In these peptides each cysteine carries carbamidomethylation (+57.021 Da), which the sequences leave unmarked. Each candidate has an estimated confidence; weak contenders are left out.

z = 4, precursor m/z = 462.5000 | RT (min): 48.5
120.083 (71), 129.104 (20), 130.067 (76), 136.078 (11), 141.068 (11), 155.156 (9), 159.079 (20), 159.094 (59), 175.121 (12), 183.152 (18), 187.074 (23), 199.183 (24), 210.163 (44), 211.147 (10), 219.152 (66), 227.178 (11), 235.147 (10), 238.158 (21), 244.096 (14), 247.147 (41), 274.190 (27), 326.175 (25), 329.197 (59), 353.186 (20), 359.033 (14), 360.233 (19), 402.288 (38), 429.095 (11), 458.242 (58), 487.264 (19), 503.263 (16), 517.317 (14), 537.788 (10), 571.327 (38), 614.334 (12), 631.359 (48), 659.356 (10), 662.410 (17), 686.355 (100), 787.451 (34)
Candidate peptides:
- FVLINWTGEGVNDVRK 90%
Elemental formula: C84H131N23O24
Precursor error: -1.5 ppm
Intensity explained: 48%
Backbone bonds with an ion: 8 of 15
Protein match: Drebrin-like protein (DBNL, Q9UJU6)
Location: 79-94
Protein's organism: Homo sapiens
Observed mass: 1845.971 Da
Residues the ladder does not order: F1-V2, I4-W6, G8-E9, G10-V11, V14-K16
Interpreted peaks: immonium F at 120.083; a2 at 219.152; immonium W at 159.094; y5 at 631.359; b2 at 247.147; y3 at 402.288; y7 at 787.451; internal LI-28 at 199.183; internal GE at 187.074; internal TG at 159.079; y1-18 at 129.104; b3 at 360.233; y9^2 at 487.264; internal GEG at 244.096; y4 at 517.317; y5-17 at 614.334; internal TG-18 at 141.068; internal LI at 227.178; y10^2 at 537.788

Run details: Source organism: Homo sapiens. Cleaved with trypsin. Fragment ions were generated by HCD.